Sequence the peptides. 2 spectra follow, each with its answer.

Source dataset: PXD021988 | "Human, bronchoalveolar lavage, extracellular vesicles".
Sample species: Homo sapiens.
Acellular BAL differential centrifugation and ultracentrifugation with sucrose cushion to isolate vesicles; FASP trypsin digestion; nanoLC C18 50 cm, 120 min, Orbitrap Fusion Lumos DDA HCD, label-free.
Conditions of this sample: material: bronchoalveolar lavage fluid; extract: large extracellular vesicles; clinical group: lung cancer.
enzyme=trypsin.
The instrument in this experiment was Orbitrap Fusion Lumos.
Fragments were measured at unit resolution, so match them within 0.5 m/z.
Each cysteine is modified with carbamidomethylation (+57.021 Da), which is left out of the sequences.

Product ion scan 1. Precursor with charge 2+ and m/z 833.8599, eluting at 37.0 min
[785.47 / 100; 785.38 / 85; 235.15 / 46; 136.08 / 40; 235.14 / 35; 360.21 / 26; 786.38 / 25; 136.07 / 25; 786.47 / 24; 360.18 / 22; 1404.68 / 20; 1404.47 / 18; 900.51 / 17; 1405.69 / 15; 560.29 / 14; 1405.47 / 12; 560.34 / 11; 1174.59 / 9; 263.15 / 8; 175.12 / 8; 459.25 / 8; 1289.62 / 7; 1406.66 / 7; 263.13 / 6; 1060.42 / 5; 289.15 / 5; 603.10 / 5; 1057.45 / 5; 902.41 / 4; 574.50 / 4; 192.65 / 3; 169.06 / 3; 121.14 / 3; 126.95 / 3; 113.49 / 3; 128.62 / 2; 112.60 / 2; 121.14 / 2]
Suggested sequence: YVDDNCDPQTVANR
ID confidence: firm
Alternatives: nothing close
Ions assigned: y1 (175.12) | a2 (235.15) | b2 (263.15) | y2 (289.15) | y3 (360.21) | y4 (459.25) | y5 (560.29) | y7 (785.47) | y7 13C (786.38) | y8 (900.51) | y9 (1060.42) | y10 (1174.59) | y12 (1404.68)

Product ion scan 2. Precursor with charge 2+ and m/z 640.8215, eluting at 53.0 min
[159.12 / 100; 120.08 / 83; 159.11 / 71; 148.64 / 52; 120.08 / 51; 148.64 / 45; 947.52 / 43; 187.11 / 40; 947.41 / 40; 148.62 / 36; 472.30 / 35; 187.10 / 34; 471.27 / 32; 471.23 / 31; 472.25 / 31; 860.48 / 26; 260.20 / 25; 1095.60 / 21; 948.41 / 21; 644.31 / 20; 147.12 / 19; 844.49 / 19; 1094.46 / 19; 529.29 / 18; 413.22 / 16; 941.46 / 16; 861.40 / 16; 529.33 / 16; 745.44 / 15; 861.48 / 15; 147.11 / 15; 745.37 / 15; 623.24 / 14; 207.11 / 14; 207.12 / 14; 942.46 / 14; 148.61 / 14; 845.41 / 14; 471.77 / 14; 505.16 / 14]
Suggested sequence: SVFSDTATPDIK
ID confidence: firm
Alternatives: nothing close
Ions assigned: F immonium (120.08) | y1 (147.12) | a2 (159.12) | b2 (187.11) | y2 (260.20) | y4 (472.30) | y6 (644.31) | y7 (745.44) | y8 (860.48) | y8 13C (861.40) | y9 (947.52) | y9 13C (948.41) | y10 (1094.46)